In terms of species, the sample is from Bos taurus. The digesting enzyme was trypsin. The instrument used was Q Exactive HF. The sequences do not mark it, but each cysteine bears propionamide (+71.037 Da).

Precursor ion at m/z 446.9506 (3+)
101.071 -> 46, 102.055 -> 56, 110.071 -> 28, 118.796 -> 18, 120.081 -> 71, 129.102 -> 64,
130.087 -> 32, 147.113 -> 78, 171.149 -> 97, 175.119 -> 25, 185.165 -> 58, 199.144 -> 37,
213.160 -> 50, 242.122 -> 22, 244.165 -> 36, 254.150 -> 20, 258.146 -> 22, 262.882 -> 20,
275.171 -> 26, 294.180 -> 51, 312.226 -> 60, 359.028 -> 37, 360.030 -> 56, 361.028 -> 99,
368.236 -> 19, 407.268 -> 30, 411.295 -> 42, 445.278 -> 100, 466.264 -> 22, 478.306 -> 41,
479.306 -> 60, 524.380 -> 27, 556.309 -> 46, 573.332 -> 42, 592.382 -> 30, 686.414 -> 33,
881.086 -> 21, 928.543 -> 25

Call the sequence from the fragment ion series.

For the precursor at m/z 446.9506 in charge state 3+, the neutral mass is 1337.830 Da.

The y series is read from the C-terminus and starts from water plus a proton (19.018):
y1 147.113: +128.095 = K
y2 275.171: +128.058 = Q
y4 445.278: +170.107 = a gap, perhaps A + V, or G + L/I
y5 573.332: +128.054 = Q
y6 686.414: +113.082 = L/I
y8 928.543: +242.129 = a gap, perhaps E + L/I, or K + N
Going from the last y ion to the whole peptide (MH+): 410.29 = residues left unassigned

b ions read from the N-terminal end; the starting point is a proton (1.007):
b2 199.144: +198.137 = a gap consistent with V + V
b3 312.226: +113.082 = L/I
b4 411.295: +99.069 = V
b5 524.380: +113.085 = L/I

Between the cleavages of b 524.380 and y 686.414, by the precursor mass: 129.05 = E

Together the steps give <198.137>LVLELQ<170.107>QK, with each open stretch written as its mass. Read L as L or I.

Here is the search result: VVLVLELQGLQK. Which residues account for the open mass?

VV accounts for the 198.137 gap (calc. 198.137).
GL accounts for the 170.107 gap (calc. 170.106).
The peptide's calculated mass is 1337.828 Da.

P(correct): 0.99
Fragment assignments: {"imm(Q)": 101.07, "imm(E)": 102.06, "y1-18": 129.10, "y1-17": 130.09, "y1": 147.11, "a2": 171.15, "internal VL-28": 185.17, "b2": 199.14, "internal VL": 213.16, "y2-17": 258.15, "y2": 275.17, "b3": 312.23, "b4": 411.30, "y4": 445.28, "b5": 524.38, "y5-17": 556.31, "y5": 573.33, "y6": 686.41, "y8": 928.54}